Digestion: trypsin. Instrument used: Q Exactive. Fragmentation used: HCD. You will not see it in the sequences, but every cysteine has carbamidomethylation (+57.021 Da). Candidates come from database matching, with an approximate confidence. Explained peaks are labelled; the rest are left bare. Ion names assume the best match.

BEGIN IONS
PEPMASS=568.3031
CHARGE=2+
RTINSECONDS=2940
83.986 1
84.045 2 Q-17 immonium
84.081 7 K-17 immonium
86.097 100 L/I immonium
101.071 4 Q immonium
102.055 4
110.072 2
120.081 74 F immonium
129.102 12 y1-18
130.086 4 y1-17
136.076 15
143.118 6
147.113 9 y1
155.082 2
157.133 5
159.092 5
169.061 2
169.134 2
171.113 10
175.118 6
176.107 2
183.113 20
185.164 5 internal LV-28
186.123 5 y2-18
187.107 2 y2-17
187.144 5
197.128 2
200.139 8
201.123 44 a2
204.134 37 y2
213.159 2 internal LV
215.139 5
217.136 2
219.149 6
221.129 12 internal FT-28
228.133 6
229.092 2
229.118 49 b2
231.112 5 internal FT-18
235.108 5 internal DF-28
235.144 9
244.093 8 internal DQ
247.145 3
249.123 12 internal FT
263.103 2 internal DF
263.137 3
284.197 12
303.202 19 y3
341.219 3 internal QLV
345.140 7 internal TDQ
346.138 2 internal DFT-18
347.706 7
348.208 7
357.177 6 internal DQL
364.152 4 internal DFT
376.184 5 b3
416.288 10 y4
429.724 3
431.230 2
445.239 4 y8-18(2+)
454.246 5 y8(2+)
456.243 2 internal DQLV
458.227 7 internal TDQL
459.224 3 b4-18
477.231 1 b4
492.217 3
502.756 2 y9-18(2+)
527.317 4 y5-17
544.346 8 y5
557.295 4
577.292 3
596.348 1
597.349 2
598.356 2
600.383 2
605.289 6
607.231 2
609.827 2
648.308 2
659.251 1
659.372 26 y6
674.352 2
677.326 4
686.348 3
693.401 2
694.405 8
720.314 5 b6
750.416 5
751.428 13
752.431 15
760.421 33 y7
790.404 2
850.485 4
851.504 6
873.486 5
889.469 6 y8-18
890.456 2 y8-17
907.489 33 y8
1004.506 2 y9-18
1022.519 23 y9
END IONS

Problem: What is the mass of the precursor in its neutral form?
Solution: Take the m/z, subtract 1.00728, multiply what remains by 2, and you get 1134.592 Da.

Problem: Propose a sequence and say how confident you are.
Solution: LDFTDQLVGK
Posterior probability: 99%

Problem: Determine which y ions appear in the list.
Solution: y1, y2, y3, y4, y5, y6, y7, y8 and y9.

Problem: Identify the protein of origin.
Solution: Cellulase (PSYICH_LOCUS15032, A0A9P0DDW4), residues 122 to 131.

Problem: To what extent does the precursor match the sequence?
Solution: Theoretical m/z = 568.3033, thus error = -0.4 ppm.

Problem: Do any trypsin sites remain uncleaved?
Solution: Missed sites: 0.